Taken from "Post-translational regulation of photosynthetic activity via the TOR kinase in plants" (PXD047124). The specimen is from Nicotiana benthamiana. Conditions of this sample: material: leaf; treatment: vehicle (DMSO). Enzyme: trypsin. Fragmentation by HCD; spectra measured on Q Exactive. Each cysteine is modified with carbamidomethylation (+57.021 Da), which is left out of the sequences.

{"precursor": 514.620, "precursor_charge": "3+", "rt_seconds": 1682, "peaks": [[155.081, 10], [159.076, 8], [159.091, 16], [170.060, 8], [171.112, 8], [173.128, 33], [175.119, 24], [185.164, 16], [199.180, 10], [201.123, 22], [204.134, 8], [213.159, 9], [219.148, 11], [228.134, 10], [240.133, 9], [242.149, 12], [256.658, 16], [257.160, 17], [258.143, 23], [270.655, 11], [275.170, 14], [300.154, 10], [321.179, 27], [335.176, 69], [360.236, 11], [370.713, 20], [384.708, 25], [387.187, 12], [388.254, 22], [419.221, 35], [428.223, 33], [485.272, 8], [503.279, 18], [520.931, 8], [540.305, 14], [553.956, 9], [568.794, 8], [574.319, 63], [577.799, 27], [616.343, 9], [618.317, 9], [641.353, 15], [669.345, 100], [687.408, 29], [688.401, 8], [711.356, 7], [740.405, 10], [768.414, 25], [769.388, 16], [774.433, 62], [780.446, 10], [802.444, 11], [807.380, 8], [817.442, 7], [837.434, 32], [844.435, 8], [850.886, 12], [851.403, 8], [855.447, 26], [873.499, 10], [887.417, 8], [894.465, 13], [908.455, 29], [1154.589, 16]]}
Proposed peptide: HRVFEVSLADLQK
ID confidence: 0.99
Formula: C69H112N20O20; Theoretical neutral mass: 1540.8362 Da; Matched intensity: 66%; Backbone bonds with an ion: 8 of 12; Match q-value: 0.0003; Residues the ladder does not order: H1-F4, Q12-K13
Explained peaks: 275.170 y2; 388.254 y3; 503.279 y4; 574.319 y5; 687.408 y6; 774.433 y7; 873.499 y8; 540.305 b4; 270.655 b4++; 669.345 b5; 335.176 b5++; 768.414 b6; 384.708 b6++; 855.447 b7; 428.223 b7++; 1154.589 b10; 577.799 b10++; 257.160 y2-H2O; 258.143 y2-NH3; 485.272 y4-H2O; 837.434 b7-H2O; 419.221 b7-H2O++; 568.794 b10-H2O++; 641.353 a5; 173.128 internal-SL-CO; 201.123 internal-SL; 242.149 internal-LQ; 300.154 internal-LAD; 387.187 internal-SLAD